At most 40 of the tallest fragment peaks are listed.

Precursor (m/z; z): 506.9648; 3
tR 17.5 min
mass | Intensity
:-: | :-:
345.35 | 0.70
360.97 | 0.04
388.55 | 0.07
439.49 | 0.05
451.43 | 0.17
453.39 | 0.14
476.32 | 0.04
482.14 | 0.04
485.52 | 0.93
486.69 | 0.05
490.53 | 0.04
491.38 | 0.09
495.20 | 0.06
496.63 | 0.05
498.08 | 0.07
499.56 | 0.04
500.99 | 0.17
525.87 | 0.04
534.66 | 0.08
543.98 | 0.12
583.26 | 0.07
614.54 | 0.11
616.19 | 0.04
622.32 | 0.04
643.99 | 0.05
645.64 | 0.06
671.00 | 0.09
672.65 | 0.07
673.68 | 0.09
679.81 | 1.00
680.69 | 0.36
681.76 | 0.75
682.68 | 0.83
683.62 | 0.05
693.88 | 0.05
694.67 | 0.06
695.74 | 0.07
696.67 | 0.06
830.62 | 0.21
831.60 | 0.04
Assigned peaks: [(345.35, "b3²⁺"), (830.62, "y4"), (451.43, "y1"), (453.39, "b5²⁺"), (614.54, "y2"), (534.66, "b6²⁺"), (831.60, "y4+i")]
Peptide: [TMTpro]-RLDSEYK[TMTpro] - 0.98
Mods: a TMTpro tag on the N-terminus and a TMTpro tag on K7; Calculated monoisotopic mass: 1517.8699 Da; Precursor error: +1.8 ppm; Explained intensity: 21%; Cleavages seen: 3 of 6; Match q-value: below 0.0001; Protein: Transmembrane protein 19 (TMEM19, Q96HH6); Position in protein: 120-126; Measured neutral mass: 1517.873 Da; Order taken from the database: R1-D3, S4-E5

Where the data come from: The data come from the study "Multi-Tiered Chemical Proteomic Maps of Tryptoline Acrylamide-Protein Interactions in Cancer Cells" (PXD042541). The sample originates from Homo sapiens. Sample conditions: strain: Ramos; material: cells. Protease used: trypsin. Fragmentation was carried out by CID. Fragments were measured at unit resolution, so match them within 0.5 m/z.